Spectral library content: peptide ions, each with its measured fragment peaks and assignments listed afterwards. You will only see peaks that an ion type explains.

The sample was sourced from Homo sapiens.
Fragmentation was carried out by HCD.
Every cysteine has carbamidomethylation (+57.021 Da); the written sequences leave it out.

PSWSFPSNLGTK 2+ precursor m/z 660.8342
120.081 2 immonium F
129.103 5 y1-H2O
130.087 2 y1-NH3
147.113 4 y1
157.098 18 a2
159.092 42 immonium W
167.082 4 b2-H2O
185.093 26 b2
246.124 5 SW-CO internal
248.161 3 y2
256.108 3 SW-H2O internal
274.119 8 SW internal
299.136 4 PSN internal
305.183 8 y3
353.161 16 b3-H2O
358.701 3 y7^2+
371.173 8 b3
412.221 4 PSNL internal
418.267 6 y4
430.209 3 a4
432.238 3 y8^2+
440.193 15 b4-H2O
458.204 9 b4
532.312 4 y5
570.291 2 PSNLGT internal
577.279 7 a5
587.260 7 b5-H2O
605.275 3 b5
619.342 6 y6
651.829 2 precursor-H2O^2+
652.330 2 precursor-H2O^2+ isotope
698.385 8 y7-H2O
716.395 100 y7
845.459 2 y8-H2O
846.444 2 y8-NH3
863.463 32 y8
932.487 4 y9-H2O
933.479 2 y9-NH3
950.496 46 y9
1119.559 2 y10-NH3
1136.576 24 y10
1205.601 3 y11-H2O
1223.609 22 y11
ID confidence: 99%

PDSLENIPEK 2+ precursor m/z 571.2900
129.103 59 y1-H2O
130.086 15 y1-NH3
147.113 32 y1
185.092 22 a2
213.087 38 b2
300.120 22 b3
355.198 7 y3-H2O
357.177 6 LEN internal
373.209 100 y3
395.189 5 b4-H2O
486.289 7 y4
542.248 7 b5
562.294 7 precursor-H2O^2+
600.339 8 y5
656.282 19 b6
729.371 20 y6
769.378 15 b7
842.468 16 y7
929.501 39 y8
1044.528 36 y9
ID confidence: 99%

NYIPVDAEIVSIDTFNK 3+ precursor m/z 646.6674
120.081 14 immonium F
129.103 17 y1-H2O
130.087 5 y1-NH3
136.076 28 immonium Y
147.113 7 y1
169.134 24 PV-CO internal
173.129 17 SI-CO internal
183.150 6 IP-CO internal
187.072 6 DA internal
187.108 5 VS internal
197.129 11 PV internal
201.087 8 AE internal
201.124 8 SI internal
211.145 5 IP internal
217.082 6 DT internal
244.129 9 y2-NH3
250.119 100 a2
261.088 9 b2-NH3
261.156 27 y2
278.114 44 b2
312.156 51 PVD internal
316.114 10 DAE internal
373.188 19 b3-H2O
374.169 12 b3-NH3
383.193 19 PVDA internal
391.198 77 b3
408.226 14 y3
417.196 6 SIDT internal
429.198 6 DAEI internal
509.273 34 y4
512.236 43 PVDAE internal
624.299 36 y5
737.384 23 y6
824.416 58 y7
885.404 8 b8-NH3
902.427 12 b8
923.484 30 y8
1036.573 7 y9
ID confidence: 99%

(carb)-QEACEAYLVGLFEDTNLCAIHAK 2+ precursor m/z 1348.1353
144.077 9 a1
172.072 24 b1
209.103 10 HA internal
218.150 6 y2
232.075 6 AC internal
284.088 15 b2-NH3
290.080 30 CE internal
301.114 52 b2
343.106 10 EAC-H2O internal
355.124 22 b3-NH3
355.208 46 y3
361.117 88 EAC internal
372.151 88 b3
432.154 18 ACEA internal
468.292 16 y4
490.159 16 EACE internal
515.154 9 b4-NH3
524.181 11 CEAY internal
532.180 32 b4
539.327 18 y5
643.214 5 b5-H2O
644.196 12 b5-NH3
661.224 54 b5
699.360 23 y6
714.249 5 b6-H2O
715.234 18 b6-NH3
732.260 88 b6
812.442 10 y7
878.295 6 b7-NH3
895.322 18 b7
926.485 6 y8
1008.405 5 b8
1027.532 24 y9
1142.557 14 y10
1271.602 15 y11
1418.669 35 y12
1531.761 12 y13
1571.756 8 y14-NH3
1588.775 100 y14
1670.824 9 y15-NH3
1687.846 39 y15
1800.929 31 y16
1963.994 15 y17
ID confidence: 99%